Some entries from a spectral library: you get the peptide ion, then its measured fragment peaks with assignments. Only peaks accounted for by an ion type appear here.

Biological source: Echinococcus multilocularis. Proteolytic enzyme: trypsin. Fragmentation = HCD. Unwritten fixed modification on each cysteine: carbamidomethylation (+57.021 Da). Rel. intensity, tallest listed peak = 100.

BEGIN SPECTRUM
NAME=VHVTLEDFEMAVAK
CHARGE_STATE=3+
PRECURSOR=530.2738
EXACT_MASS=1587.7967
mass,height,Annotation
110.072,15.4,imm. H
120.081,100.0,imm. F
129.102,22.6,y1-H2O
130.087,8.9,y1-NH3
143.118,5.7,internal AV-CO
147.113,17.0,y1
171.113,4.6,internal AV
187.145,3.9,internal TL-CO
200.140,4.8,y2-H2O
201.123,7.1,y2-NH3
203.085,5.8,internal MA
209.140,4.6,a2
215.138,3.1,internal TL
218.150,20.9,y2
235.108,10.2,internal DF-CO
237.135,33.4,b2
249.124,4.0,internal FE-CO
263.103,2.9,internal DF
277.119,5.4,internal FE
302.153,6.6,internal MAV
314.116,3.5,internal EMA-H2O
317.218,8.9,y3
332.127,6.1,internal EMA
336.203,20.2,b3
419.240,8.1,b4-H2O
437.251,10.3,b4
519.296,21.2,y5
532.325,8.5,b5-H2O
550.338,7.8,b5
630.325,4.8,y6-H2O
648.340,14.8,y6
679.378,4.8,b6
794.405,13.1,b7
END SPECTRUM
Match probability: 0.99

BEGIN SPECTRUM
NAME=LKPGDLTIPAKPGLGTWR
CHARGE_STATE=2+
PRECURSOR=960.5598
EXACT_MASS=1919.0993
mass,height,Annotation
175.119,3.4,y1
242.187,2.4,b2
270.108,26.2,internal PGD
297.193,2.5,internal PAK
383.193,13.4,internal PGDL
484.241,11.2,internal PGDLT
511.286,1.5,b5
519.266,1.6,y4
541.810,3.7,y10(2+)
597.323,8.1,internal PGDLTI
705.421,2.1,y13(2+)
707.410,1.7,b7-H2O
708.393,1.5,b7-NH3
725.418,4.1,b7
769.406,1.7,y7-NH3
786.426,22.0,y7
821.479,1.5,b8-NH3
830.959,1.9,y16-H2O(2+)
838.503,3.3,b8
839.968,29.5,y16(2+)
904.014,3.4,y17(2+)
914.517,4.1,y8
985.559,3.1,y9
1064.601,1.7,y10-H2O
1065.587,4.1,y10-NH3
1082.610,100.0,y10
1195.699,10.6,y11
1296.746,10.1,y12
1409.832,4.6,y13
1581.886,1.9,y15
1678.924,4.7,y16
END SPECTRUM
Match probability: 0.99

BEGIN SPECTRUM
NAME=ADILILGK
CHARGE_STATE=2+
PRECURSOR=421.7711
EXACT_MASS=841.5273
mass,height,Annotation
84.081,5.6,imm. K-NH3
86.097,100.0,imm. L/I
129.103,10.5,y1-H2O
130.086,4.7,y1-NH3
147.113,11.4,y1
159.077,14.1,a2
186.123,5.4,y2-H2O
187.071,14.2,b2
199.180,15.6,internal IL-CO
201.123,4.9,internal DI-CO
204.134,30.6,y2
227.175,19.0,internal IL
229.119,3.3,internal DI
284.197,1.6,internal ILG
299.209,1.7,y3-H2O
300.155,7.1,b3
317.218,28.9,y3
340.259,7.2,internal ILI
342.202,6.6,internal DIL
430.302,16.7,y4
455.285,1.7,internal DILI
543.388,15.4,y5
END SPECTRUM
Match probability: 0.99

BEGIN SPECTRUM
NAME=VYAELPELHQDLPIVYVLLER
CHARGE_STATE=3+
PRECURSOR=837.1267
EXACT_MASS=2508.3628
mass,height,Annotation
175.119,67.9,y1
235.144,100.0,a2
263.139,51.6,b2
334.178,19.3,b3
340.188,16.8,internal ELP
530.334,21.0,y4
720.334,16.4,internal PELHQD
792.465,26.8,y6
802.403,18.9,b7
891.537,25.5,y7
967.543,37.3,y16(2+)
1101.674,67.1,y9
1124.136,16.8,y19(2+)
1214.754,16.9,y10
1329.786,23.5,y11
1457.846,23.3,y12
1594.893,13.4,y13
END SPECTRUM
Match probability: 0.99